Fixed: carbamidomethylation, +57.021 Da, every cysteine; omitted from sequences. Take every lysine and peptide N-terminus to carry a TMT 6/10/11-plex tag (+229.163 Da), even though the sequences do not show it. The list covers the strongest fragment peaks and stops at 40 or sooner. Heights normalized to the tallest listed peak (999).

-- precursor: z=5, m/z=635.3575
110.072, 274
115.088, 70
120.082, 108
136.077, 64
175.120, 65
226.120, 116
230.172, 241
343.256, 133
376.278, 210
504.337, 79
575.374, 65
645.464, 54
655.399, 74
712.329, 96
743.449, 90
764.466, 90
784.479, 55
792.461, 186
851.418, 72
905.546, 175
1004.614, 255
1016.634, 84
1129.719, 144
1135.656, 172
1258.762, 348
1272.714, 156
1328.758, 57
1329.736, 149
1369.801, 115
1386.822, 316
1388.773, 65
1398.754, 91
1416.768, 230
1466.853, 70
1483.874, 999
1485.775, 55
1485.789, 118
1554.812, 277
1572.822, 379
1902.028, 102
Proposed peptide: IPNTHLVMHGSSSVPQELLEEIRK - 99%
Modifications: only the fixed ones
Calculated monoisotopic mass: 3171.7480 Da
Bonds covered: 16 of 23
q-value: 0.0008
Species: Cupriavidus necator
Neutral mass: 3171.751 Da
Order not fixed by the main ion series: P2-T4, S12-V14, L19-E21, I22-R23
Ions assigned: 376.278: y1 | 645.464: y3 | 1016.634: y6 | 1129.719: y7 | 1258.762: y8 | 1386.822: y9 | 1483.874: y10 | 343.256: b1 | 655.399: b4 | 792.461: b5 | 905.546: b6 | 1004.614: b7 | 1135.656: b8 | 1272.714: b9 | 1329.736: b10 | 1416.768: b11 | 1369.801: y9-NH3 | 1466.853: y10-NH3 | 1398.754: b11-H2O | 1485.789: b12-H2O | 1572.822: b13-H2O | 764.466: a5 | 1388.773: a11 | 226.120: int PQ | 110.072: imm. H | 230.172: intact tag

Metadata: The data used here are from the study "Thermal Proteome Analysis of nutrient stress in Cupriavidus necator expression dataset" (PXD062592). The biological material was derived from Cupriavidus necator H16. The sample: strain: H16; material: cells. The proteins had been digested by trypsin. For these measurements the instrument was Q Exactive. These are deconvoluted peaks, so an ion of higher charge, the precursor included, can appear at its 1+ m/z.